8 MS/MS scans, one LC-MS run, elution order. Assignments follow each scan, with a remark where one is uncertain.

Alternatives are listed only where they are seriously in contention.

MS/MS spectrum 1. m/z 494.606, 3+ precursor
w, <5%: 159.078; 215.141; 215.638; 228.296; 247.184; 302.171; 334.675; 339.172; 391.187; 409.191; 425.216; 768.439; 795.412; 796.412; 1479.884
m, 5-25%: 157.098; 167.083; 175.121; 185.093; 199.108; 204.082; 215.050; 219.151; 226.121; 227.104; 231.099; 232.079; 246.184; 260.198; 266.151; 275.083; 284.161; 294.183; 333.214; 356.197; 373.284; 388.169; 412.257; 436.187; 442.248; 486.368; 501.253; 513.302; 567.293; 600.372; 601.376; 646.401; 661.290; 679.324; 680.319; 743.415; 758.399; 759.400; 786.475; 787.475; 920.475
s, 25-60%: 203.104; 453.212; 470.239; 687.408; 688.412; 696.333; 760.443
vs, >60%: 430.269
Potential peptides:
1) [Acetyl]-KGQNPEVSGIPSVK (confidence 0.80)
2) anything else (confidence 0.20)
Explained peaks: 157.098 internal-PS-CO, 167.083 internal-PS-H2O, 185.093 internal-PS, 199.108 internal-PE-CO, 215.638 y4^2, 227.104 internal-PE, 246.184 y2, 266.151 internal-PSV-H2O, 284.161 internal-PSV, 333.214 y3, 339.172 b3-NH3, 356.197 b3, 412.257 y4-H2O, 430.269 y4, 453.212 b4-NH3, 470.239 b4, 567.293 b5, 600.372 y6, 687.408 y7, 696.333 b6, 786.475 y8, 795.412 b7

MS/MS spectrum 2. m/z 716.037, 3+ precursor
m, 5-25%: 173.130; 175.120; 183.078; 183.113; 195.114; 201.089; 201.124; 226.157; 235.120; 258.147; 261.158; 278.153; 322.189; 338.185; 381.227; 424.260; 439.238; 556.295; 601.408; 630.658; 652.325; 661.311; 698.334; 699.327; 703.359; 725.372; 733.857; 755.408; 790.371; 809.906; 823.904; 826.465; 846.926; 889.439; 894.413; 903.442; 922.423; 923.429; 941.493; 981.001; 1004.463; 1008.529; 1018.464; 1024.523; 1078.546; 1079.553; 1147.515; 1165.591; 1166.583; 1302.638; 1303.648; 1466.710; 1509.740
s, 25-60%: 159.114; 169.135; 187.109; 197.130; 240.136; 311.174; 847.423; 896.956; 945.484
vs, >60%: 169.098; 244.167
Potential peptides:
1) VSAPVNLYHSHDAW[Trp->Kynurenin]LAHPK (confidence 0.80)
2) anything else (confidence 0.20)
Explained peaks: 159.114 a2, 169.098 b2-H2O, 187.109 b2, 226.157 y2-H2O, 240.136 b3-H2O, 244.167 y2, 258.147 b3, 311.174 internal-PVN, 322.189 internal-LAH, 381.227 y3, 424.260 internal-PVNL, 826.465 y7, 846.926 y14^2, 941.493 y8, 1078.546 y9, 1165.591 y10, 1302.638 y11

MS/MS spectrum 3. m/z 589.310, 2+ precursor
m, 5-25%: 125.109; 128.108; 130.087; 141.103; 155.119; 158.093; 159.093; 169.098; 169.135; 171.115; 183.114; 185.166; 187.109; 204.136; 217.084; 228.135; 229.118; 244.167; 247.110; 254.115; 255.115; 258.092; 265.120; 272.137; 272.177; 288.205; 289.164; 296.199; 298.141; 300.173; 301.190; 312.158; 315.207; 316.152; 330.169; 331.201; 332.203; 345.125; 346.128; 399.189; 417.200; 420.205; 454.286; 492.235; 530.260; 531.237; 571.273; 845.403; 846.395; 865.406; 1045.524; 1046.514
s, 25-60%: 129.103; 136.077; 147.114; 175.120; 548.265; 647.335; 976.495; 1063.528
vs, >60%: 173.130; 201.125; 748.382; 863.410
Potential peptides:
1) LSLDTVQMNR via the M+1 peak (confidence 0.99)
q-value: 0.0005
Explained peaks: 158.093 y1-NH3, 173.130 a2, 175.120 y1, 183.114 b2-H2O, 201.125 b2, 217.084 internal-DT, 228.135 internal-VQ, 229.118 internal-LD, 272.137 y2-NH3, 289.164 y2, 296.199 b3-H2O, 298.141 internal-SLD-H2O, 312.158 internal-LDT-H2O, 316.152 internal-SLD, 330.169 internal-LDT, 417.200 internal-SLDT, 420.205 y3, 531.237 y4-NH3, 548.265 y4, 647.335 y5, 748.382 y6, 845.403 y7-H2O, 863.410 y7, 976.495 y8, 1045.524 y9-H2O, 1063.528 y9

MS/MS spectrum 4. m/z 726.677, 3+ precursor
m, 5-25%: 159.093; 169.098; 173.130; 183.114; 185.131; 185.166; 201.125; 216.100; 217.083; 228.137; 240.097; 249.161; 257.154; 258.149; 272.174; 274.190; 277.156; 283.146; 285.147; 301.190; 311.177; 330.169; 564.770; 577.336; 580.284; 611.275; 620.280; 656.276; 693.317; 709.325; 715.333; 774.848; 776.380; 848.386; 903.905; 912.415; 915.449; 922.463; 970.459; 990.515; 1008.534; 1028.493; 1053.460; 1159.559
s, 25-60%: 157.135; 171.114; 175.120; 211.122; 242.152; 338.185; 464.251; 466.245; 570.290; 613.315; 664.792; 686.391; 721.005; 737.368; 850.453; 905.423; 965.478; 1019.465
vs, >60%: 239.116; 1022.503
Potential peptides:
1) QQVQFYE[Dehydrated]NHGDIC[Carbamidomethyl]ITTSR (confidence 0.85)
2) anything else (confidence 0.15)
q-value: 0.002
Explained peaks: 175.120 y1, 228.137 internal-QV, 239.116 b2-H2O, 240.097 b2-NH3, 338.185 b3-H2O, 464.251 y4, 466.245 b4-H2O, 577.336 y5, 580.284 y10^2, 613.315 b5-H2O, 656.276 b11-NH3^2, 664.792 b11^2, 721.005 parent-NH3^3, 737.368 y6, 776.380 b6-H2O, 850.453 y7, 905.423 b7, 965.478 y8, 1019.465 b8, 1022.503 y9, 1159.559 y10

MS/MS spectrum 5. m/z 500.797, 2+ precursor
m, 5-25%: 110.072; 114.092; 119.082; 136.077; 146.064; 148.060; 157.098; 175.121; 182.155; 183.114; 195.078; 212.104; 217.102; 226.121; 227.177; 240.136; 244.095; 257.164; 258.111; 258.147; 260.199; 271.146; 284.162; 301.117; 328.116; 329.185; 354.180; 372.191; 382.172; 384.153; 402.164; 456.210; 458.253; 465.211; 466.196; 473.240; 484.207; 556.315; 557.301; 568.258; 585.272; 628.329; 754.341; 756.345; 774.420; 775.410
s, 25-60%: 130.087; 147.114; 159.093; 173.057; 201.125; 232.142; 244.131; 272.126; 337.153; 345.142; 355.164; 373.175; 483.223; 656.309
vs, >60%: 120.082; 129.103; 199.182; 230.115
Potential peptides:
1) LIFAE[Dehydrated]NAIK (confidence 0.55)
2) anything else (confidence 0.45)
Explained peaks: 120.082 imm(F), 129.103 y1-H2O, 130.087 y1-NH3, 147.114 y1, 199.182 a2, 227.177 b2, 260.199 y2, 556.315 b5, 774.420 y7

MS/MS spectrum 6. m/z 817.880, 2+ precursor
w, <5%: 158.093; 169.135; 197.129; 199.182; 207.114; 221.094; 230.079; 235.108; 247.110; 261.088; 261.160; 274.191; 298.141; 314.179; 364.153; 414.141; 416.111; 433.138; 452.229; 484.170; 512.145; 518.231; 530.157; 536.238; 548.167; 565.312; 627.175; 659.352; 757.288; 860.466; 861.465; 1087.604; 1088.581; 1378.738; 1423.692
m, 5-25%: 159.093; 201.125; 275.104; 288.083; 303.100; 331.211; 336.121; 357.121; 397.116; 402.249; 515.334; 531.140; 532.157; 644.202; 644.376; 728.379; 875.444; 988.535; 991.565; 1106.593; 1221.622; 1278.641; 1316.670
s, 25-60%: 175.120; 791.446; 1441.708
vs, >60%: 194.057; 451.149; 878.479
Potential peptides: no peptide assigned

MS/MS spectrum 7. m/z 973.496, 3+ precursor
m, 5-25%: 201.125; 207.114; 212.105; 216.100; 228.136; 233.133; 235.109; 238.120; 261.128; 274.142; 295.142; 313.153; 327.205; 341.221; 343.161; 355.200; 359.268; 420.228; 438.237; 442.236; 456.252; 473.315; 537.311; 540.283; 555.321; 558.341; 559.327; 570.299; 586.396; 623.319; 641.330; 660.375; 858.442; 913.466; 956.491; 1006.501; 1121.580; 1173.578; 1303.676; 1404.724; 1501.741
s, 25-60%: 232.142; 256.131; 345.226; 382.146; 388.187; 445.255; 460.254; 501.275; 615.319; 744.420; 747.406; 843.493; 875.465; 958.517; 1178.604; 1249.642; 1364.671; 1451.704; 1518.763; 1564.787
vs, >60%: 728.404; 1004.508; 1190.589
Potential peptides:
1) VSSVSIEGGGTPNTLNTLWEQSTVDLGR via the M+1 peak (confidence 0.90)
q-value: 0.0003
Explained peaks: 216.100 internal-GGT, 232.142 y2, 256.131 b3-H2O, 274.142 b3, 295.142 internal-TPN-H2O, 313.153 internal-TPN, 345.226 y3, 355.200 b4-H2O, 438.237 y8^2, 442.236 b5-H2O, 460.254 y4, 540.283 internal-PNTLN, 555.321 b6-H2O, 559.327 y5, 641.330 internal-PNTLNT, 660.375 y6, 747.406 y7, 858.442 y8-NH3, 875.465 y8, 1004.508 y9, 1190.589 y10, 1303.676 y11, 1404.724 y12, 1501.741 y13-NH3, 1518.763 y13

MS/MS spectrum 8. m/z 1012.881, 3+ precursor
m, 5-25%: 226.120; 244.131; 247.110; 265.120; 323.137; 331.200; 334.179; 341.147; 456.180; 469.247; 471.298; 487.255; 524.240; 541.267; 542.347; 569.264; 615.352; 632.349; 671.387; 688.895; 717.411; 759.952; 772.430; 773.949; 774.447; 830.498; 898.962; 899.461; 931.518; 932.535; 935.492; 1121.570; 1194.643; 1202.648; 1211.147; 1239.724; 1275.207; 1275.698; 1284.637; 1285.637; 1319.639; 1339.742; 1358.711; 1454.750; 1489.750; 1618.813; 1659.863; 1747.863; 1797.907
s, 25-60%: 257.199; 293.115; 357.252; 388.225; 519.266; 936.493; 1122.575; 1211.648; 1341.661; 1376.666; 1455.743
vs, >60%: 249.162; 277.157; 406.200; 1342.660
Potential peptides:
1) DDKKKPVALLMHGLLGSADDWLLMGPSK via the M+1 peak (confidence 0.90)
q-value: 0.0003
Species: Bombyx mori
Explained peaks: 244.131 b4^2, 331.200 y3, 341.147 b3-H2O, 388.225 y4, 469.247 b4-H2O, 487.255 b4, 519.266 y5, 615.352 b5, 632.349 y6, 688.895 b12^2, 717.411 b13^2, 773.949 b14^2, 774.447 b14^2 isotope, 830.498 b15^2, 898.962 y17^2, 899.461 y17^2 isotope, 931.518 y8, 1202.648 b22^2, 1211.147 y23^2, 1211.648 y23^2 isotope, 1239.724 b11, 1275.207 y24^2, 1275.698 y24^2 isotope, 1319.639 y12, 1376.666 y13, 1489.750 y14, 1659.863 y16

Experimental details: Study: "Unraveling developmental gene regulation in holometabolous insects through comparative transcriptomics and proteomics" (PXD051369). In terms of species, the sample is from Bombyx mori. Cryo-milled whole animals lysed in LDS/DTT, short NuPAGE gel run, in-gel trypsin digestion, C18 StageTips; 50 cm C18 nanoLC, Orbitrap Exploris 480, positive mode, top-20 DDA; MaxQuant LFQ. Sample details: material: whole animal; time: egg, freshly laid (white); stage: egg. The protease here was trypsin. The instrument was Orbitrap Exploris 480, and the fragmentation method was HCD.